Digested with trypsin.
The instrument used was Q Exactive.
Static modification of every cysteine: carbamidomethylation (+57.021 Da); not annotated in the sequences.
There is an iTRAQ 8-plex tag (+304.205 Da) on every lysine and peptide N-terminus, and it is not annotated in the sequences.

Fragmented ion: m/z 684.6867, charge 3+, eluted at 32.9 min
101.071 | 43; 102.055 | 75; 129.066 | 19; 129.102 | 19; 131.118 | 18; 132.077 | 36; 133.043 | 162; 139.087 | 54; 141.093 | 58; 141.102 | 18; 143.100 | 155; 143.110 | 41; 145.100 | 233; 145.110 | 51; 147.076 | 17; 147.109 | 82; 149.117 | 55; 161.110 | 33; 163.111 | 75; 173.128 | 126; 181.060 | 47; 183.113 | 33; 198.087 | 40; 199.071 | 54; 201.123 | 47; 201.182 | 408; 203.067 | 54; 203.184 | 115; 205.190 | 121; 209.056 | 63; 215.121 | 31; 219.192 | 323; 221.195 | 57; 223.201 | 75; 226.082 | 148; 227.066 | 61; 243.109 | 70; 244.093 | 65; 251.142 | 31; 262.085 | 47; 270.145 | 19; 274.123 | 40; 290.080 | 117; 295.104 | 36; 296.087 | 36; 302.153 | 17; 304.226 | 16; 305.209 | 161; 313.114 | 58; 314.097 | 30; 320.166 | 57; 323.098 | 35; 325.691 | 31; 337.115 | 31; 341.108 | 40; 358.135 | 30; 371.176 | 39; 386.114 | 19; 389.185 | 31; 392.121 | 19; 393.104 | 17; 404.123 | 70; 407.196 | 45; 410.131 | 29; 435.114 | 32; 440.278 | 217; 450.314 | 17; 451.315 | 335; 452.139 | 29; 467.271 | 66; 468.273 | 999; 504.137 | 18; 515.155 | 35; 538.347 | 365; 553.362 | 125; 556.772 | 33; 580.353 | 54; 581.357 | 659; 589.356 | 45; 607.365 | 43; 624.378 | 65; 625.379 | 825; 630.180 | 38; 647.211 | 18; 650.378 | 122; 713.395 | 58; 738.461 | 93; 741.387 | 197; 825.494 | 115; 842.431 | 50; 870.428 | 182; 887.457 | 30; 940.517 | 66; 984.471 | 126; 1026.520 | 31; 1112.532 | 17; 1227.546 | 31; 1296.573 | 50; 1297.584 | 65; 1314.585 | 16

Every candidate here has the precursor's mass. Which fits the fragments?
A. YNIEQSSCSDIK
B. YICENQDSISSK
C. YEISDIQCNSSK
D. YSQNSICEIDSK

B (YICENQDSISSK). The b and y ion matches total 2 for A, 14 for B, 4 for C and 3 for D.

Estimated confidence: 99%
Peak identities:
| m/z | ion |
|---|---|
| 101.071 | imm Q |
| 102.055 | imm E |
| 133.043 | imm C(cam) |
| 173.128 | int SI-CO |
| 183.113 | int SI-H2O |
| 201.123 | int SI |
| 203.067 | int DS |
| 226.082 | int EN-H2O |
| 243.109 | int NQ |
| 244.093 | int EN |
| 262.085 | int CE-CO |
| 274.123 | int IC |
| 290.080 | int CE |
| 305.209 | tag ion |
| 358.135 | int NQD |
| 386.114 | int CEN-H2O |
| 404.123 | int CEN |
| 440.278 | a1 |
| 451.315 | y1 |
| 468.273 | b1 |
| 538.347 | y2 |
| 553.362 | a2 |
| 581.357 | b2 |
| 607.365 | y3-H2O |
| 625.379 | y3 |
| 713.395 | a3 |
| 738.461 | y4 |
| 741.387 | b3 |
| 825.494 | y5 |
| 842.431 | a4 |
| 870.428 | b4 |
| 940.517 | y6 |
| 984.471 | b5 |
| 1026.520 | prec²⁺ |
| 1112.532 | b6 |
| 1227.546 | b7 |
| 1296.573 | b8-H2O |
| 1297.584 | b8-H2O iso1 |
| 1314.585 | b8 |